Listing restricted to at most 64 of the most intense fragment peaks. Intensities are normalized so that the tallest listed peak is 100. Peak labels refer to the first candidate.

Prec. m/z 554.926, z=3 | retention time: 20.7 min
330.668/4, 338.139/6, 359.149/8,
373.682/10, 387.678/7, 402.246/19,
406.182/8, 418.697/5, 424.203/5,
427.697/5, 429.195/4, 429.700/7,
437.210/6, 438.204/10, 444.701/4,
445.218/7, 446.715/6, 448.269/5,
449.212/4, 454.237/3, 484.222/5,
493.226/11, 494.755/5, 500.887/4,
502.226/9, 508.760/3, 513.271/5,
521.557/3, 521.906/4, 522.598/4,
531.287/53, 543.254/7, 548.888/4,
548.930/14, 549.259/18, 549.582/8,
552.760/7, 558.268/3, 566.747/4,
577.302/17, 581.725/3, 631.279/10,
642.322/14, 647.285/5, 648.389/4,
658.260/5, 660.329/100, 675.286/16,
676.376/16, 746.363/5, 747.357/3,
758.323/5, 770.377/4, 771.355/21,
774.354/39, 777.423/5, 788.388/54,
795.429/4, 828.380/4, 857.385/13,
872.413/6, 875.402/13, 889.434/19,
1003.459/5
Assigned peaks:
660.329 y5
788.388 y6
531.287 y4
774.354 b6
771.355 y6-NH3
402.246 y3
889.434 y7
549.259 prec-NH3^3+
577.302 b5-H3PO4
676.376 b6-H3PO4
675.286 b5
642.322 y5-H2O
548.930 prec-H2O^3+
857.385 b7-H2O
875.402 b7
493.226 b8-H2O^2+
631.279 b10^2+
438.204 b7^2+
502.226 b8^2+
387.678 b6^2+
445.218 y7^2+
872.413 y7-NH3
777.423 b7-H3PO4
746.363 a6
647.285 a5
1003.459 b8
658.260 b5-NH3
448.269 b4-H3PO4
494.755 y8^2+
513.271 y4-H2O
330.668 y5^2+
429.195 b7-H2O^2+
770.377 y6-H2O
566.747 b9^2+
Suggested sequence: KHS[Phospho]LEVTQEEVQR
Posterior probability: 99%
Formula: C66H112N21O27P | Explained intensity: 78% | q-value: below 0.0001 | Protein's organism: Homo sapiens | Order not fixed by the main ion series: K1-E5, V11-R13

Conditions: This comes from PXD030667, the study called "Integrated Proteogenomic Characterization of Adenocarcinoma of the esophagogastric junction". The sample originates from Homo sapiens. Digestion enzyme: trypsin. Instrument for these spectra: autoflex.